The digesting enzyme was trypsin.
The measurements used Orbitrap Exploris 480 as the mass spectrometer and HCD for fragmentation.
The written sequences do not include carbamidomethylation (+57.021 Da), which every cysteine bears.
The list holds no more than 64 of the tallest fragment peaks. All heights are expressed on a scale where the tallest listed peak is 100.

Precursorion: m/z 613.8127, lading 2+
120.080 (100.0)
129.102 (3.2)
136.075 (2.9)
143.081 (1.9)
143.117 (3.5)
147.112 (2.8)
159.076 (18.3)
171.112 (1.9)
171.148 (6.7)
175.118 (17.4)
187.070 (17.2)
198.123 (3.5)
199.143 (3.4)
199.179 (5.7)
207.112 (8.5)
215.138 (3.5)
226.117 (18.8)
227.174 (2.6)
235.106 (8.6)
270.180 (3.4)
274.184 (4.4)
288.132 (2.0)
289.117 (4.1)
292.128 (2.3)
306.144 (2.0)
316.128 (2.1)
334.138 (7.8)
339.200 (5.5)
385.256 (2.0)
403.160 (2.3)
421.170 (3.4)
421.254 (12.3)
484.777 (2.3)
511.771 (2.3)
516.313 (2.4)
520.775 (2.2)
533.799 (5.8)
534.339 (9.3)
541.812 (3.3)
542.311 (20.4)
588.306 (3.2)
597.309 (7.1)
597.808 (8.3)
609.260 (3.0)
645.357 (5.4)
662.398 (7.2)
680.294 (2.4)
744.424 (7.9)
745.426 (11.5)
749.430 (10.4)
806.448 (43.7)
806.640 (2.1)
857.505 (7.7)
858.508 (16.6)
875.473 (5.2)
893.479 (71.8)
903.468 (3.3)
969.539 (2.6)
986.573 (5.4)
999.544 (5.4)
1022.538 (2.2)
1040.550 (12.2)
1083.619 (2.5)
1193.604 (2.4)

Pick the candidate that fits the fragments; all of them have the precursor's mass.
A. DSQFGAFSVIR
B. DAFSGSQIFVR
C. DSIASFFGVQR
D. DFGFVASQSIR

The peptide is DAFSGSQIFVR (B). b and y ion matches: 2 for A, 13 for B, 1 for C and 1 for D.

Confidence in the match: firm
Annotation: immonium F = 120.080, a2 = 159.076, y1 = 175.118, b2 = 187.070, int(FS-CO) = 207.112, int(FS) = 235.106, y2 = 274.184, int(FSG) = 292.128, a3 = 306.144, b3-H2O = 316.128, b3 = 334.138, b4-H2O = 403.160, b4 = 421.170, y3 = 421.254, y9-H2O 2+ = 511.771, y9 2+ = 520.775, y4 = 534.339, y5 = 662.398, y6 = 749.430, y7 = 806.448, y8-H2O = 875.473, y8 = 893.479, y9-H2O = 1022.538, y9 = 1040.550